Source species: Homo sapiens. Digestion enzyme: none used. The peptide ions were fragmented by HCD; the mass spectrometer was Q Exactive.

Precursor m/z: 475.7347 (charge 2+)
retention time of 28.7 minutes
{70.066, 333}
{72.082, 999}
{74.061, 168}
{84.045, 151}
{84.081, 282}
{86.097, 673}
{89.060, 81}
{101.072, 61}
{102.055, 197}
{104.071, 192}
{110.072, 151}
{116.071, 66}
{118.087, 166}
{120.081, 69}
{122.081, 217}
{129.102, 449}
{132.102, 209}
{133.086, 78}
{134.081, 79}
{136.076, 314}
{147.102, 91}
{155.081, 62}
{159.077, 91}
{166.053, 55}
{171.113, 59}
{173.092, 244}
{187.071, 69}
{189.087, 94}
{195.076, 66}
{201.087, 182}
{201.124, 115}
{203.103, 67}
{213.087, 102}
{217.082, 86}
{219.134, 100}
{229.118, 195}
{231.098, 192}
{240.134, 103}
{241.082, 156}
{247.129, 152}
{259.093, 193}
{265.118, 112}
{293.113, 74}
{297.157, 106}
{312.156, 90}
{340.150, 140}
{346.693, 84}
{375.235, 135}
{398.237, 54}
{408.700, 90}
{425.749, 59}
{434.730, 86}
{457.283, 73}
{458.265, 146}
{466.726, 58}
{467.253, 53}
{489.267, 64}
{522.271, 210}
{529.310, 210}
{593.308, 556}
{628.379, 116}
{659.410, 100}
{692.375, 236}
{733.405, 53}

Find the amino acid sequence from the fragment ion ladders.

The precursor ion (m/z 475.7347, charge 2+) has a neutral mass of 949.455 Da.

From a start of water plus a proton (19.018), the y ions read from the C-terminal end:
y1 118.087: +99.069 = V
y2 219.134: +101.047 = T
y3 375.235: +156.101 = R
y4 522.271: +147.036 = M(+15.99)
y5 593.308: +71.037 = A
y6 692.375: +99.067 = V
Delta (MH+ - last y): 258.09 = tentatively E + E

Result: {258.09}VAM(ox)RTV, incomplete where a mass is shown.

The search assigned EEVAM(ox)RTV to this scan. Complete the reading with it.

258.09 Da is EE, whose residues add up to 258.085.
Peptide mass: 949.454 Da (calculated).

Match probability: 0.99
Annotated peaks: immonium V 72.082, immonium T 74.061, immonium E-H2O 84.045, a1 102.055, y1 118.087, y2-H2O 201.124, y2 219.134, a2 231.098, b2-H2O 241.082, b2 259.093, y5^2 297.157, b3-H2O 340.150, y6^2 346.693, y3 375.235, precursor-H2O^2 466.726, y4 522.271, y5-CH4SO 529.310, y5 593.308, y6-CH4SO 628.379, y6 692.375